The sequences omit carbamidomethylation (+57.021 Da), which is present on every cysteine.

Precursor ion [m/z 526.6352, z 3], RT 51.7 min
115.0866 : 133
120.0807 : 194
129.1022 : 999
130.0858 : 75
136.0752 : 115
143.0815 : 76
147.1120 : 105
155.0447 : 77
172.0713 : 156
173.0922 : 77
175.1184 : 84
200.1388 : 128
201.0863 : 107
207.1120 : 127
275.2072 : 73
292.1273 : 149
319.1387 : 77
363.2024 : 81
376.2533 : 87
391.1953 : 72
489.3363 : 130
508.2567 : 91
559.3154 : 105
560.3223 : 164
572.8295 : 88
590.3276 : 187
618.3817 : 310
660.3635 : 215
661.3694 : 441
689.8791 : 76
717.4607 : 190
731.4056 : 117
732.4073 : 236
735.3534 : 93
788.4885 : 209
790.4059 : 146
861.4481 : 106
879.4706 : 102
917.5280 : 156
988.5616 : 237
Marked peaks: y1 +K 147.1120; y2 +K 275.2072; y3 +T 376.2533; y4 +L 489.3363; y5 +E 618.3817; y7 +AV 788.4885; y8 +E 917.5280; y9 +A 988.5616; y11 2+ +GV 572.8295; y13 2+ +AY 689.8791; b2 +AK 200.1388; b6 590.3276; b7 +A 661.3694; b8 +E 790.4059; b9 +A 861.4481; y1-H2O 129.1022; y1-NH3 130.0858; internal-AE-CO 173.0922; internal-AE 201.0863; internal-AYG 292.1273; internal-KAY 363.2024; internal-AYGV 391.1953; imm(Y) 136.0752
Assignment: AKAYGVAEAVELTKK
Certainty: 99%
Runners-up: n/a
Chemical formula: C71H120N18O22
Calculated mass: 1576.8825 Da
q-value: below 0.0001
Taxon: Bacillus atrophaeus
Stretches of unproven order: A1-K2, A3-Y4, G5-V6

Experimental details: Species sampled: Bacillus atrophaeus ATCC 9372. Digest: trypsin. Acquired on Q Exactive HF.